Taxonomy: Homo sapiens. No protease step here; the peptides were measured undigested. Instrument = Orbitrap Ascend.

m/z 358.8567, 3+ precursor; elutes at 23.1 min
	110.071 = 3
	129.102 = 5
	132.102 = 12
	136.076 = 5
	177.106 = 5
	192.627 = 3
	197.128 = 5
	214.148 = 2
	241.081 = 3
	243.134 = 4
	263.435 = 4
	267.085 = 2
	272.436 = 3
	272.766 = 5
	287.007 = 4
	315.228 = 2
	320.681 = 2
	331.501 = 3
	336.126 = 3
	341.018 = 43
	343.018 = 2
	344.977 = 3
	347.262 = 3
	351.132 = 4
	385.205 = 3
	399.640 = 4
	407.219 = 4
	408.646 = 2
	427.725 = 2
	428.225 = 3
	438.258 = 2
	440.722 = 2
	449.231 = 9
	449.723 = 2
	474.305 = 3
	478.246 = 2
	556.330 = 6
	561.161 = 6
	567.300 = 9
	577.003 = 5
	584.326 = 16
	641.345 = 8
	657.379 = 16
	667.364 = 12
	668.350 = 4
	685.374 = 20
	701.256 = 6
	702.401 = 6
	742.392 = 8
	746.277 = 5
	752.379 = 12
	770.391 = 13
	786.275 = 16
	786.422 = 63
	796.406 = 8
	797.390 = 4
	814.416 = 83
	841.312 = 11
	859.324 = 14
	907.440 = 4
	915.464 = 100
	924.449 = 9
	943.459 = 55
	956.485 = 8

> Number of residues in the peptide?
Residues: 9.

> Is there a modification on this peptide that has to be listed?
No, none to report.

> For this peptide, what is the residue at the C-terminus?
Leucine or isoleucine, symbol L/I.

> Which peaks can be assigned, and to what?
132.102: y1, 192.627: b3++, 584.326: b5, 685.374: b6, 814.416: b7, 943.459: b8, 243.134: y2-H2O, 438.258: b4-NH3, 567.300: b5-NH3, 667.364: b6-H2O, 668.350: b6-NH3, 796.406: b7-H2O, 797.390: b7-NH3, 556.330: a5, 657.379: a6, 786.422: a7, 915.464: a8, 428.225: internal ARAE

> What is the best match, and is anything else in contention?
* RARAETEEL, probability 99%

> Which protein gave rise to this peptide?
Protein PML (PML, P29590), residues 270 to 278.

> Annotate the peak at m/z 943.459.
m/z 943.459 is identified as b8, representing the first 8 residues (RARAETEE), charge 1+.

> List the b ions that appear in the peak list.
b3, b5, b6, b7 and b8.